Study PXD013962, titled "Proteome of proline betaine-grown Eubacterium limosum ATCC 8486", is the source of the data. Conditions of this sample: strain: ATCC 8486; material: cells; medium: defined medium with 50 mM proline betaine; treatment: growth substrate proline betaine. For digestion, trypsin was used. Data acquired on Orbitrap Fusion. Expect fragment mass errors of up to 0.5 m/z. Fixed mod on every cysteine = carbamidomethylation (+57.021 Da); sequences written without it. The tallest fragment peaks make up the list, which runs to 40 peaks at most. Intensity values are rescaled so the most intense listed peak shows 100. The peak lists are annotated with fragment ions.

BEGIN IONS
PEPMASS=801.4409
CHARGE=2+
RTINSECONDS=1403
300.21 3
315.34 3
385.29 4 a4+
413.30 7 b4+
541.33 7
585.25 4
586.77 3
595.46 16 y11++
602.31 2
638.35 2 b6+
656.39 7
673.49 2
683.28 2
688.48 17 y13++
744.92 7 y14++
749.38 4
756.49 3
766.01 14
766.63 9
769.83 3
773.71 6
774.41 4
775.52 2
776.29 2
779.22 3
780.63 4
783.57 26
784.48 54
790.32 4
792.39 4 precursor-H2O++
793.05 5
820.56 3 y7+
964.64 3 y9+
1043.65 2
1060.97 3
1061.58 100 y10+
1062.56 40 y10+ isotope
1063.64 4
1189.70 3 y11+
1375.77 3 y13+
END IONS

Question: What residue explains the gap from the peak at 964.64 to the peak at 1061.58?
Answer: Gap: 96.94 | Match: proline (P) | Residue mass: 97.05

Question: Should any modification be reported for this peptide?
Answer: Nope.

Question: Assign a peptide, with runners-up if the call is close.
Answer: ILGEKPGSTCTGLIR (confidence 99%)

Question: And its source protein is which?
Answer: NAD(P)-binding protein (PTZ04_05920, A0ABT5UP82), residues 1091 to 1105; it is shared, with other genes numbering 1.

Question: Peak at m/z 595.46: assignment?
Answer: The signal at m/z 595.46 is annotated y11++: the last 11 residues (KPGSTCTGLIR), charge 2+.

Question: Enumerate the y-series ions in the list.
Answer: y7, y9, y10, y11, y13 and y14.